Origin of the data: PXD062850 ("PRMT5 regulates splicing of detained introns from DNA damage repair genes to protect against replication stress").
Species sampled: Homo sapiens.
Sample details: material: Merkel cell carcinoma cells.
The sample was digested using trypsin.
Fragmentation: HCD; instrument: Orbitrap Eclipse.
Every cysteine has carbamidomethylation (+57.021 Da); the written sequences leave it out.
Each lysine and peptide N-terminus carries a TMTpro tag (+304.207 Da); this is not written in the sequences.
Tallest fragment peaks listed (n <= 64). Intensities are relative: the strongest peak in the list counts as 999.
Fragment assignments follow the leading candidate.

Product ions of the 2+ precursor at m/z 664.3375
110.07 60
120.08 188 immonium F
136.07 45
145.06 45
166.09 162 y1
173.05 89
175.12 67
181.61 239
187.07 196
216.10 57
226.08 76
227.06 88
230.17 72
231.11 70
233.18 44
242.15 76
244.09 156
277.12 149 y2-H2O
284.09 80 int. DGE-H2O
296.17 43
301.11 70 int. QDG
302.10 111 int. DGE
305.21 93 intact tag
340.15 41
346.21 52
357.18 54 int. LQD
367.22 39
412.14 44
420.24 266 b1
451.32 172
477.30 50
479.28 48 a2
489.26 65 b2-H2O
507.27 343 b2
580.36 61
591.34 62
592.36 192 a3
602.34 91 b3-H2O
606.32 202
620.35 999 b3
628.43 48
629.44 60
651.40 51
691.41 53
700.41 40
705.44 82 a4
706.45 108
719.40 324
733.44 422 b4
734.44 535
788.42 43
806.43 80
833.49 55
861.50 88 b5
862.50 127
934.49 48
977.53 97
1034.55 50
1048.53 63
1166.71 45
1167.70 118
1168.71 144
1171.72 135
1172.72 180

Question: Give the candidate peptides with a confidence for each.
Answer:
* DSLLQDGEF - high, 99%

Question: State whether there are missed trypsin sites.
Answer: None were missed.

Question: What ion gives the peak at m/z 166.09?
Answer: At m/z 166.09: y1, corresponding to the last residue (F), charge 1+.

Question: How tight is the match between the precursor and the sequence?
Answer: The calculated value is m/z 664.3387, and the resulting error is -1.8 ppm.

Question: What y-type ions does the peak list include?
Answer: y1.